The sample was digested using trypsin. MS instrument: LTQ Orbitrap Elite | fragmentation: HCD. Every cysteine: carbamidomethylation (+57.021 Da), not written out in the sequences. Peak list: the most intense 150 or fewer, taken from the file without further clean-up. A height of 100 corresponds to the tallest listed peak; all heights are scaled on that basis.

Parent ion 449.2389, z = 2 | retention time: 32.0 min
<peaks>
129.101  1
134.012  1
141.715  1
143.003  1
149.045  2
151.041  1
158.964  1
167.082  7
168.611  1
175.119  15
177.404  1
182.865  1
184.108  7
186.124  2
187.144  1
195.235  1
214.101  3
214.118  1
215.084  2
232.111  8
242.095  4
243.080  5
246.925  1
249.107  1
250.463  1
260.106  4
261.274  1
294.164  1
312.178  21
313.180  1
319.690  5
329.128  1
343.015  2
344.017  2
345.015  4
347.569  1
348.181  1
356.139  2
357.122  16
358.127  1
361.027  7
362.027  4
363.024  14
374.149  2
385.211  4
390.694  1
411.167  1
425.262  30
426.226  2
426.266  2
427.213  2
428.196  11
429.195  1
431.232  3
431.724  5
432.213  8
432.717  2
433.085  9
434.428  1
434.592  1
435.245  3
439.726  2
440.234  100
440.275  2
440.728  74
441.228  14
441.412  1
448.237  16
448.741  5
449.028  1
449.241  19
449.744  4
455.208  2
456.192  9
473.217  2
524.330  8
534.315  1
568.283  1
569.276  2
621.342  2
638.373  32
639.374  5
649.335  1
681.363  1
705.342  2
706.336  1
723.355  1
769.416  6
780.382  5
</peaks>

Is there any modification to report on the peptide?
Negative.

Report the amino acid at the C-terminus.
Arginine, R.

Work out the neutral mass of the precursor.
Taking the proton mass 1.00728 off the m/z and then multiplying by 2 gives 896.463 Da.

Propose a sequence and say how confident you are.
QMNVIHR
Assignment confidence: 99%

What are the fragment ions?
175.119 y1 | 186.124 internal NV-CO | 214.118 internal NV | 232.111 a2 | 242.095 b2-H2O | 243.080 b2-NH3 | 260.106 b2 | 312.178 y2 | 313.180 y2 M+1 | 319.690 y5++ | 356.139 b3-H2O | 357.122 b3-NH3 | 358.127 b3-NH3 M+1 | 374.149 b3 | 385.211 y6++ | 425.262 y3 | 426.266 y3 M+1 | 440.234 p-H2O++ | 440.728 p-NH3++ | 441.228 p-NH3++ M+1 | 449.241 p++ | 449.744 p++ M+1 | 455.208 b4-H2O | 456.192 b4-NH3 | 473.217 b4 | 524.330 y4 | 569.276 b5-NH3 | 621.342 y5-NH3 | 638.373 y5 | 639.374 y5 M+1 | 706.336 b6-NH3 | 723.355 b6 | 769.416 y6

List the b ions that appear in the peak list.
b2, b3, b4 and b6.